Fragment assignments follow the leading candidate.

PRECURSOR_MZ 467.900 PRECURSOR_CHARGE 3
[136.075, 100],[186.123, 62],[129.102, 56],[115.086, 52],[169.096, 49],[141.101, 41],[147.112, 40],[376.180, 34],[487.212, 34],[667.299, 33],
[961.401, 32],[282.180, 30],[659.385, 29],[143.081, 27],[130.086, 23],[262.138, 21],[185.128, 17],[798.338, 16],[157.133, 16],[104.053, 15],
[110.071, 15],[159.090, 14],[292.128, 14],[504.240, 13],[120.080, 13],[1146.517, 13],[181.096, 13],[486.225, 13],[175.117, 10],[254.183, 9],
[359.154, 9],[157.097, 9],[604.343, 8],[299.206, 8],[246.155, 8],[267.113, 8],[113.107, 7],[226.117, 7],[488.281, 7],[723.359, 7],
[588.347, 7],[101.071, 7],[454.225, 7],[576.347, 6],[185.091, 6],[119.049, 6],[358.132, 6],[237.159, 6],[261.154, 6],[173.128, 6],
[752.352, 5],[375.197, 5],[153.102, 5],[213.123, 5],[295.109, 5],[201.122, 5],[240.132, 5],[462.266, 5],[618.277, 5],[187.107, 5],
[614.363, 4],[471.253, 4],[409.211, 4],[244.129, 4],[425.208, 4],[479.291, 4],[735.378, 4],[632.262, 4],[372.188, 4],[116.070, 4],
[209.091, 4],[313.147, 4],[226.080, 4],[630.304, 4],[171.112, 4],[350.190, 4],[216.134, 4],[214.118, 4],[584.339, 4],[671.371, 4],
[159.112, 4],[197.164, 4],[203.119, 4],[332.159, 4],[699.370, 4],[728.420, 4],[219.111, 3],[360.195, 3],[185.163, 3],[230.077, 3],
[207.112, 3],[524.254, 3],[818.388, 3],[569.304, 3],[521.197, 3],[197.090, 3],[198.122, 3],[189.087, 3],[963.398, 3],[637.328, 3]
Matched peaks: y_1 +K 147.112, y_2 +D 262.138, y_3 +N 376.180, y_4 +Q 504.240, y_5 +Y 667.299, y_6 +M 798.338, y_7 +Y 961.401, y_8 +K[Carbamidomethyl] 1146.517, y_9^2 +L 630.304, b_2 +AA 143.081, b_5 +LK[Carbamidomethyl]Y 604.343, b_6 +M 735.378, y_1-H2O 129.102, y_1-NH3 130.086, y_2-H2O 244.129, y_3-NH3 359.154, y_4-H2O 486.225, y_4-NH3 487.212, a_2 115.086, a_5 576.347, int(AL-CO) 157.133, int(AL) 185.128, int(ND) 230.077, int(YM-CO) 267.113, int(YQ) 292.128, int(YM) 295.109, int(LK[Carbamidomethyl]) 299.206, int(QND) 358.132, int(LK[Carbamidomethyl]Y) 462.266, int(YQND) 521.197, imm Q 101.071, imm M 104.053, imm Y 136.075
Interpretation: AALK[Carbamidomethyl]YMYQNDK - 90%
Mods: carbamidomethylation on K4
Monoisotopic mass: 1400.6758 Da
Backbone bonds with an ion: 9 of 10
Neutral mass: 1400.678 Da
Order taken from the database: none

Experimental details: The peptides result from digestion with trypsin. Note that the instrument was Q Exactive. Fragment peaks have been charge-reduced to 1+ wherever their charge could be determined.